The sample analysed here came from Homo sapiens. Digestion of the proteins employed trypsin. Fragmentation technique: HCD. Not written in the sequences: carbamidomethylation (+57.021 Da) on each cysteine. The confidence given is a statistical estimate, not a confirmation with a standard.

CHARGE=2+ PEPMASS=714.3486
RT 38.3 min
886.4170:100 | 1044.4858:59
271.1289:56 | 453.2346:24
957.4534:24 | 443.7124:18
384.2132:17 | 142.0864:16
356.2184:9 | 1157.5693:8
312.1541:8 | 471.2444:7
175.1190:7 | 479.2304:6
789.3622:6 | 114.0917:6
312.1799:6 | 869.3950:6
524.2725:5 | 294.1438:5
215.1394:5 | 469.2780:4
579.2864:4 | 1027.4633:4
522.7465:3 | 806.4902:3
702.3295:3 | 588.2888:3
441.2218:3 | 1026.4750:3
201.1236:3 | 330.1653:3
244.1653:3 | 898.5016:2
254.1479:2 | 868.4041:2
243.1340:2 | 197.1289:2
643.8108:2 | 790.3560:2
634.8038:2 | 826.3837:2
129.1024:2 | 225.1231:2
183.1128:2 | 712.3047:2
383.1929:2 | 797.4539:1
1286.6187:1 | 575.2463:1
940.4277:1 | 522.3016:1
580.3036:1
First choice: [Acetyl]-VEISAPSNFEHR (confident)
Elemental formula: C62H94N18O21
Monoisotopic mass: 1426.6841 Da
Mass error: -1.0 ppm
Matched intensity: 92%
Peak identities:
175.1190	y1
312.1799	y2
441.2218	y3
588.2888	y4
702.3295	y5
789.3622	y6
886.4170	y7
443.7124	y7++
957.4534	y8
479.2304	y8++
1044.4858	y9
522.7465	y9++
1157.5693	y10
579.2864	y10++
1286.6187	y11
643.8108	y11++
142.0864	b1
271.1289	b2
384.2132	b3
471.2444	b4
868.4041	y7-H2O
869.3950	y7-NH3
940.4277	y8-NH3
1026.4750	y9-H2O
1027.4633	y9-NH3
634.8038	y11-H2O++
453.2346	b4-H2O
524.2725	b5-H2O
114.0917	a1
243.1340	a2
356.2184	a3
183.1128	internal-IS-H2O
201.1236	internal-IS
312.1541	internal-EIS-H2O
330.1653	internal-EIS
575.2463	internal-PSNFE
712.3047	internal-PSNFEH